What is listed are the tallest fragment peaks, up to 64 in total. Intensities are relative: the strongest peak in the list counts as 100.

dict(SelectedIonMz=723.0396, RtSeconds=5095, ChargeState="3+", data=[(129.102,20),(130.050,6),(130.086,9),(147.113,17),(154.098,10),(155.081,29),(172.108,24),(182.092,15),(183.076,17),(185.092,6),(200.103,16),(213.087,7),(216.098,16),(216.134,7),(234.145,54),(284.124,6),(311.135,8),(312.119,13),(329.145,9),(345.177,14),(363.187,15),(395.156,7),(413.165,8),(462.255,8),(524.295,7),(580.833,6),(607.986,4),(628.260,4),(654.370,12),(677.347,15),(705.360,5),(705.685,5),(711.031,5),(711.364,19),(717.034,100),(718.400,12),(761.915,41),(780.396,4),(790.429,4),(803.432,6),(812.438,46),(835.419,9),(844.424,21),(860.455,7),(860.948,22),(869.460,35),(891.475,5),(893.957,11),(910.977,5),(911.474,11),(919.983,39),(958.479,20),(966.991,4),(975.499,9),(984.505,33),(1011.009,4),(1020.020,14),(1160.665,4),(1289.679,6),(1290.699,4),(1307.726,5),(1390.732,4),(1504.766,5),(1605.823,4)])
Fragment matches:
129.10 → y1-H2O
130.09 → y1-NH3
147.11 → y1
172.11 → a2
182.09 → b2-H2O
183.08 → b2-NH3
200.10 → b2
216.10 → int TN
216.13 → y2-H2O
234.15 → y2
311.14 → b3-H2O
312.12 → b3-NH3
329.15 → b3
345.18 → y3-H2O
363.19 → y3
413.17 → b4-NH3
462.26 → y4
524.30 → y9 2+
580.83 → y10 2+
628.26 → b6-NH3
654.37 → y11 2+
677.35 → y6
717.03 → precursor-H2O 3+
718.40 → y12 2+
761.92 → y13 2+
780.40 → b14-H2O 2+
790.43 → y7
803.43 → y14-H2O 2+
812.44 → y14 2+
844.42 → b15-H2O 2+
860.46 → y15-H2O 2+
860.95 → y15-NH3 2+
869.46 → y15 2+
891.48 → y8
893.96 → b16-H2O 2+
910.98 → y16-H2O 2+
911.47 → y16-NH3 2+
919.98 → y16 2+
958.48 → b17-H2O 2+
975.50 → y17-H2O 2+
984.51 → y17 2+
1011.01 → b18 2+
1020.02 → y18 2+
1160.67 → y10
1290.70 → y11-NH3
1307.73 → y11
Peptide candidates:
  QAETNTSQFLRTLSQVESK [99%]
PTMs: none
Calculated mass: 2166.0917 Da
Explained intensity: 85%
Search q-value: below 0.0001
Source protein: Mediator of RNA polymerase II transcription subunit 11 (LOC113506954, A0A7E5WXN1)
Protein positions: 41-59
Protein's organism: Trichoplusia ni
Measured neutral mass: 2166.097 Da

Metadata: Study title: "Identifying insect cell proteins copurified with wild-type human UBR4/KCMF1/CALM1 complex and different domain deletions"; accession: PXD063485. Derived from Trichoplusia ni. Sample details: strain: High Five cells; material: purified recombinant human UBR4/KCMF1/CALM1 complex with copurified insect proteins; extract: HisTrap affinity and size-exclusion purification. Protease used: trypsin. Which instrument and fragmentation? Orbitrap Exploris 480 and HCD.